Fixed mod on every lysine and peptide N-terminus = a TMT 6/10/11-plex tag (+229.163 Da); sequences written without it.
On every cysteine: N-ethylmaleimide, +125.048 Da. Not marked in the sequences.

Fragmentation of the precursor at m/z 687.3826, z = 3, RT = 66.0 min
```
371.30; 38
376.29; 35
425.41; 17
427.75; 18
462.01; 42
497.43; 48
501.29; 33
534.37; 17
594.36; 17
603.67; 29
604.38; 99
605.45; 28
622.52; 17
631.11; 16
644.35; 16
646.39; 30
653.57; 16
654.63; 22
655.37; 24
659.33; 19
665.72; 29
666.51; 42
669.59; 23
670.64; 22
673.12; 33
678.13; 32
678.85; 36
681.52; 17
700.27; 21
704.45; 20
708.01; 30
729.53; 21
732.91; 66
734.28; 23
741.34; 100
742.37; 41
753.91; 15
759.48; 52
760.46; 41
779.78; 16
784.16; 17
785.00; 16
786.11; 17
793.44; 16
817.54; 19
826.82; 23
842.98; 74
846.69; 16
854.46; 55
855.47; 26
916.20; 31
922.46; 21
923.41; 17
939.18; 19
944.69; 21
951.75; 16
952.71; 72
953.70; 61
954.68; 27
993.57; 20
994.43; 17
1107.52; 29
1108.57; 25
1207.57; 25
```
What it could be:
1) TSLDLYANVIHCK, probability 0.99
Chemical formula: C87[13C]8H152N20[15N]2O26S
Bond coverage: 9 of 12
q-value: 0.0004
Organism: Mus musculus
Ion assignments: 741.34 -> y3, 604.38 -> y2, 842.98 -> b12++, 854.46 -> y4, 759.48 -> b5, 497.43 -> b7++, 462.01 -> b6++, 742.37 -> y3 iso1, 376.29 -> y1, 646.39 -> b4, 708.01 -> y9++, 1107.52 -> b8, 605.45 -> y2 iso1, 855.47 -> y4 iso1, 1108.57 -> b8 iso1, 922.46 -> b6, 993.57 -> b7, 427.75 -> y4++, 534.37 -> y6++, 681.52 -> prec-H2O+++

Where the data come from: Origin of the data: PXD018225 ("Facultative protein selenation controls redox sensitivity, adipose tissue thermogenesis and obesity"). Sampled organism(s): Mus musculus. The study developed a mass spectrometric method to detect selenium incorporated into proteins in place of sulfur, focusing on thermogenic adipose tissue in mice. It examined facultative selenocysteine incorporation at cysteine sites such as UCP1 C253 and the effect of dietary selenium supplementation. The digesting enzyme was trypsin. Mass spectrometer: LTQ Orbitrap Velos. Fragmentation method: CID. Fragment m/z values are accurate only to about 0.5.